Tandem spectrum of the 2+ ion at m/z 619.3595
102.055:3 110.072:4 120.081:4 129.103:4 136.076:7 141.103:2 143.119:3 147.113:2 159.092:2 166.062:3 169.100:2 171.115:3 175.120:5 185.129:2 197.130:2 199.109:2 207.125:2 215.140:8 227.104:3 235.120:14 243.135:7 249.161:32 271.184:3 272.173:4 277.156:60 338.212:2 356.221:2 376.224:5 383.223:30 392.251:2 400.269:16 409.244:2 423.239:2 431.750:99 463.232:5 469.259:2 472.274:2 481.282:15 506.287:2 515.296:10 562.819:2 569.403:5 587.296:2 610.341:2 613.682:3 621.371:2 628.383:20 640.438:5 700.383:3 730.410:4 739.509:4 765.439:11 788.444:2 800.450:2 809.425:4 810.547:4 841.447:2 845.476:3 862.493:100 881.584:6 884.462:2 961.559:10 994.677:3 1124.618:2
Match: LYVPHIDKPR
Confidence: near certain
Mods: none | Elemental formula: C58H92N16O14 | Theoretical neutral mass: 1236.6979 Da | Backbone bonds with an ion: 9 of 9 | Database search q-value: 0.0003 | Peptide ends: one end was not made by the enzyme
Peak identities: {"y1": 175.12, "y2": 272.17, "y3": 400.27, "y4": 515.30, "y5": 628.38, "y6": 765.44, "y6++": 383.22, "y7": 862.49, "y7++": 431.75, "y8": 961.56, "y8++": 481.28, "y9": 1124.62, "y9++": 562.82, "b2": 277.16, "b3": 376.22, "b5": 610.34, "y7-NH3++": 423.24, "a2": 249.16, "VP internal": 197.13, "PH-CO internal": 207.13, "PH internal": 235.12, "PHID internal": 463.23, "immonium H": 110.07, "immonium Y": 136.08}

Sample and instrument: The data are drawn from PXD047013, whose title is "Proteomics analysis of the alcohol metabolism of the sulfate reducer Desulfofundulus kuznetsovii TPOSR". Derived from Desulfofundulus sp. TPOSR. The sample: strain: TPOSR (DSM 110707); genome: GCF_011393055.1; material: cells; treatment: lactate (20 mM) as electron donor; time: mid-exponential phase. Digestion was done with trypsin. How were the spectra acquired? On Orbitrap Exploris 480, using HCD.